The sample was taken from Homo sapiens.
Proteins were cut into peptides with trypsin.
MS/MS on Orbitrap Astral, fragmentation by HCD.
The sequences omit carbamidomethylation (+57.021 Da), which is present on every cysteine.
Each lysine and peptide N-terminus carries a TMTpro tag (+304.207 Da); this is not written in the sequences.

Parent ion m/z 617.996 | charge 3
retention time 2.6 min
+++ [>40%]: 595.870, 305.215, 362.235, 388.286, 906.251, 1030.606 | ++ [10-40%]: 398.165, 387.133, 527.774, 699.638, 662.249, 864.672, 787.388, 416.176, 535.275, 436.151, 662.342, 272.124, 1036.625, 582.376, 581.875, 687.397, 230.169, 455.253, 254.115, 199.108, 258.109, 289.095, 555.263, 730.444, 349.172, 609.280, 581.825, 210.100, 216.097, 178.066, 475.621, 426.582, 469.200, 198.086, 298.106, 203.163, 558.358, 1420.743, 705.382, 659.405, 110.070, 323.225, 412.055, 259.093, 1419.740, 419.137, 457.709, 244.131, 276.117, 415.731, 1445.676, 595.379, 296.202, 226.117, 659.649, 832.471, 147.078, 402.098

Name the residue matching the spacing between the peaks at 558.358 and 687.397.
A residue mass of 129.043, that of glutamate (E), matches the observed gap of 129.039.

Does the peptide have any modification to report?
No, none to report.

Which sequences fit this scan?
GPVEAKPECQE
Estimated confidence: 0.99

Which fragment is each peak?
y2 276.117, y3 436.151, y5 662.249, b1 362.235, b3 558.358, b4 687.397, b6 2+ 595.870, y2-H2O 258.109, y2-NH3 259.093, a4 659.405, internal-PEC 387.133, internal-EAKP 730.444, intact tag 305.215

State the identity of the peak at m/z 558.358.
m/z 558.358, ion b3, the first 3 residues (GPV), charge 1+.

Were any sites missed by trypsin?
Zero missed sites.

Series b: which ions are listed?
b1, b3, b4 and b6.